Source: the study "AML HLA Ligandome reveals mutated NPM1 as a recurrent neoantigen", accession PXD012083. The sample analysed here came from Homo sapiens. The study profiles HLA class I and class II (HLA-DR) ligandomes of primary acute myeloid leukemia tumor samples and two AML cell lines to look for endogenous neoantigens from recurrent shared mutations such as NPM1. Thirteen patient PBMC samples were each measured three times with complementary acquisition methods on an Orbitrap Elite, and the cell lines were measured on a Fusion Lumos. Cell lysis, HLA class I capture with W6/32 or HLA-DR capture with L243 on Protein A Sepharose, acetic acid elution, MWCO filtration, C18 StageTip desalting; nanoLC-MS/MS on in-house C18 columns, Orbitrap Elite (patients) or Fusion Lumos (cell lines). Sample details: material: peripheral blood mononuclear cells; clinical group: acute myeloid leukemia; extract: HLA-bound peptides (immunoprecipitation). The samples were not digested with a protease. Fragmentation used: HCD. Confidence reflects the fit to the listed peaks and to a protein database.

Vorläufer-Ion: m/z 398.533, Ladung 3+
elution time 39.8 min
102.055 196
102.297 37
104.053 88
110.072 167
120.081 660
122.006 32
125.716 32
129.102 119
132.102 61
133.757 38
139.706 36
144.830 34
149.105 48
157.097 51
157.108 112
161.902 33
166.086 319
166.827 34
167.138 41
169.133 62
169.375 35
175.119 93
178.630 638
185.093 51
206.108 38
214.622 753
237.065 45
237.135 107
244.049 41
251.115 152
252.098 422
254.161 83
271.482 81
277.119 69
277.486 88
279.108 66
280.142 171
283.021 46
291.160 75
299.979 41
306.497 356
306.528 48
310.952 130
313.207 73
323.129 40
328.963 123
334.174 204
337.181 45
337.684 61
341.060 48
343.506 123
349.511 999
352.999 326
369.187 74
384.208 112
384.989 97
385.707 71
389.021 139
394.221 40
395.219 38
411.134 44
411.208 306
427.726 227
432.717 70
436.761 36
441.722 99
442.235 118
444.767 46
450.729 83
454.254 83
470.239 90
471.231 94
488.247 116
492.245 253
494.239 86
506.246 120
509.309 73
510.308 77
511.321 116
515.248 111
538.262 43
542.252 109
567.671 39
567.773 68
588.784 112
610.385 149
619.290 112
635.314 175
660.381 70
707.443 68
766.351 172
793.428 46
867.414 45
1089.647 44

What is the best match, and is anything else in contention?
RRDMPRSEF (prob. 99%)

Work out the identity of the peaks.
102.06 = E immonium, 104.05 = M immonium, 120.08 = F immonium, 157.11 = b2++, 166.09 = y1, 206.11 = b3-NH3++, 214.62 = b3++, 277.12 = y2-H2O, 280.14 = b4++, 313.21 = b2, 411.21 = b3-NH3, 441.72 = b7-NH3++, 470.24 = PRSE internal, 506.25 = b8-NH3++, 538.26 = y4, 542.25 = b4-NH3, 635.31 = y5, 766.35 = y6

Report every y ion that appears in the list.
y1, y4, y5 and y6.

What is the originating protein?
Transport and Golgi organization protein 1 homolog (MIA3, Q5JRA6), residues 1696 to 1704.

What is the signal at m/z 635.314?
The peak at m/z 635.314 is the ion y5, which here means the last 5 residues (PRSEF), charge 1+.

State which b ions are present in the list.
b2, b3 and b4.